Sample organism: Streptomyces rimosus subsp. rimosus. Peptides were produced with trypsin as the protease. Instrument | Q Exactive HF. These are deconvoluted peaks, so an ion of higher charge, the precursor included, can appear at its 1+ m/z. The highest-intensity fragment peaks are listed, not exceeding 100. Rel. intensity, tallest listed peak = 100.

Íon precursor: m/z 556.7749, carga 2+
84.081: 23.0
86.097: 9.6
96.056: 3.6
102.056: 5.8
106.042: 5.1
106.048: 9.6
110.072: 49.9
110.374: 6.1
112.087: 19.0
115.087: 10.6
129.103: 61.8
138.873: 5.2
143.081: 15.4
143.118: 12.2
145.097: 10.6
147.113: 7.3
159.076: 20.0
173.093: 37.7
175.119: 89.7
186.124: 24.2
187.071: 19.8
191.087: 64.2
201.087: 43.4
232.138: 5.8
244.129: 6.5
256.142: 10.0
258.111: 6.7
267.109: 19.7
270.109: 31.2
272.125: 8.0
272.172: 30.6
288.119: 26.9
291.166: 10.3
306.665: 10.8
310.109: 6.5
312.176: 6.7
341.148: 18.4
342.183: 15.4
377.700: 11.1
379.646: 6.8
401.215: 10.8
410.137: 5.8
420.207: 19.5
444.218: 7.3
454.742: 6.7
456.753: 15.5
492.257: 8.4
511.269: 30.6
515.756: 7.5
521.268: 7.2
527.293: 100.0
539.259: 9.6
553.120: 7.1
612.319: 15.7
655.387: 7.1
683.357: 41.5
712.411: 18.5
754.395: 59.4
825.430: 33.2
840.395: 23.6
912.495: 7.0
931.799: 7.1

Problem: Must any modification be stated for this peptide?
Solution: None to report.

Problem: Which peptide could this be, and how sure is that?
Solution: DATAAATHAQR - 99%

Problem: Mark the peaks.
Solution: 175.12 is y1; 754.40 is y7; 110.07 is imm H; 683.36 is y6; 825.43 is y8; 270.11 is b3-H2O; 511.27 is y4; 288.12 is b3; 159.08 is a2; 187.07 is b2; 112.09 is imm R-NH3; 341.15 is b4-H2O; 612.32 is y5; 342.18 is y6++; 377.70 is y7++; 306.67 is y5++; 454.74 is y9-H2O++; 244.13 is internal ATA

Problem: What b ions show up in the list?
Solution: b2 and b3.

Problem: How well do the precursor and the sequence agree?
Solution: Error in ppm: -1.6 (calculated m/z 556.7758).

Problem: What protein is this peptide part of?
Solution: Chromosome segregation ATPase (SRIMR7_35665, A0ABY3ZB11), residues 487 to 497.